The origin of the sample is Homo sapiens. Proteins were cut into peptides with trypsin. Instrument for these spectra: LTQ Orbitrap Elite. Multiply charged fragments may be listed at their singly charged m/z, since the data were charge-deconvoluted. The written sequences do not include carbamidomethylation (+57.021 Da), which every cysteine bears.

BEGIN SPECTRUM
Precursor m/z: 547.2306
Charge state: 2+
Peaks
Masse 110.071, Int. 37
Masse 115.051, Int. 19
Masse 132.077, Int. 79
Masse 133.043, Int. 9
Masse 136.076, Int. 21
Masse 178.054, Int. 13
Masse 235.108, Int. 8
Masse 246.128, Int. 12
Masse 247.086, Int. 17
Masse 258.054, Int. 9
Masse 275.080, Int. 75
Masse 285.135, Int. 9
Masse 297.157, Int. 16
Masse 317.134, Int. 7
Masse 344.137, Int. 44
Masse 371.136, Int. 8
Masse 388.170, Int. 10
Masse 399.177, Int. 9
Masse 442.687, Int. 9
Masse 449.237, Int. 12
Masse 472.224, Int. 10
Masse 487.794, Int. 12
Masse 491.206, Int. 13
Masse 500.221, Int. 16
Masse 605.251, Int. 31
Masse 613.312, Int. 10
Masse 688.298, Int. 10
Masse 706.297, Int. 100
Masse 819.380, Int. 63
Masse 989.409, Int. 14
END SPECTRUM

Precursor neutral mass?
1092.447 Da, from (m/z − 1.00728) × 2.

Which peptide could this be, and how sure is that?
  NCLTNFHGM 0.99

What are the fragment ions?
{"immonium H": 110.071, "immonium C(cam)": 133.043, "a2": 247.086, "b2-NH3": 258.054, "b2": 275.080, "int FH": 285.135, "y3": 344.137, "b3-NH3": 371.136, "int NFH": 399.177, "y4": 491.206, "int TNFH": 500.221, "y5": 605.251, "y6": 706.297, "y7": 819.380}